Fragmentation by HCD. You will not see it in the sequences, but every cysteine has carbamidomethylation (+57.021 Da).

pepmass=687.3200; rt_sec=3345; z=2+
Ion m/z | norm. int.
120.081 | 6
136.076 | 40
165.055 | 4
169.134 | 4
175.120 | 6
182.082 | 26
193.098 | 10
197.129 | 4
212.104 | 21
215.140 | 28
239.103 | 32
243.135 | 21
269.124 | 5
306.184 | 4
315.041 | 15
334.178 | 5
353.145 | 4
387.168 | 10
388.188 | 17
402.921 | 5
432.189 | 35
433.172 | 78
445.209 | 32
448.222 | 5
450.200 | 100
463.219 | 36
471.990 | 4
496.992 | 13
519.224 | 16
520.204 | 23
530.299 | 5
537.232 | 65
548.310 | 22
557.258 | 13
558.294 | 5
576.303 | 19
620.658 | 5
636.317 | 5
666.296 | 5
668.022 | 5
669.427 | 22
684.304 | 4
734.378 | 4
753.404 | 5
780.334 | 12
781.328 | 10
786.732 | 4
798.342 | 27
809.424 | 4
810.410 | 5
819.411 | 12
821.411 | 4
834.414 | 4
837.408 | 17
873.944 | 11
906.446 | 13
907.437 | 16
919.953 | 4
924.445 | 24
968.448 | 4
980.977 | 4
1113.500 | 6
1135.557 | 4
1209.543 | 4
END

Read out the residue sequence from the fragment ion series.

The precursor, m/z 687.3200 with charge state 2+, has neutral mass 1372.625 Da.

y series | from C-terminus | start H2O + H+ (19.018):
y1 182.082: +163.064 = Y
y2 239.103: +57.021 = G
y3 353.145: +114.042 = N
y4 450.200: +97.055 = P
y5 537.232: +87.032 = S
y6 684.304: +147.072 = F
y7 798.342: +114.038 = N
y9 968.448: +170.106 = maybe A + V, or G + L/I; order not shown
Between the last y ion and the whole peptide (MH+): 405.18 = a stretch of undetermined residues

We read the b series from the N-terminus, starting from a proton (1.007):
b2 243.135: +242.128 = maybe E + L/I, or K + N; order not shown
b4 463.219: +220.084 = maybe G + Y; order not shown
b5 576.303: +113.084 = L/I
b7 837.408: +261.105 = maybe F + N; order not shown
b8 924.445: +87.037 = S

From b 243.135, y 968.448 and the neutral mass: 163.06 = Y
From b 463.219, y 968.448 and the neutral mass: 57.03 = G

That gives [gap 242.128]YGLNFSPNGY; these steps do not settle the rest. Any L could be I.

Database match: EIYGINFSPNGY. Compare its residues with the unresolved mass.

242.128: EI, 242.127 by calculation
Calculated mass 1372.630 Da; observed 1372.625 Da.

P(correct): 90%
Fragment ions: {"450.200": "y4+", "433.172": "y4-NH3+", "537.232": "y5+", "136.076": "Y immonium", "463.219": "b4+", "432.189": "y4-H2O+", "239.103": "y2+", "445.209": "b4-H2O+", "215.140": "a2+", "798.342": "y7+", "182.082": "y1+", "924.445": "b8+", "520.204": "y5-NH3+", "548.310": "a5+", "243.135": "b2+", "212.104": "PN internal", "576.303": "b5+", "837.408": "b7+", "388.188": "b3-H2O+", "519.224": "y5-H2O+", "906.446": "b8-H2O+", "780.334": "y7-H2O+", "819.411": "b7-H2O+", "1113.500": "y10-H2O+", "120.081": "F immonium", "448.222": "YGIN internal", "558.294": "b5-H2O+", "666.296": "y6-H2O+", "269.124": "PNG internal", "334.178": "IYG internal", "684.304": "y6+", "968.448": "y9+", "809.424": "a7+", "353.145": "y3+"}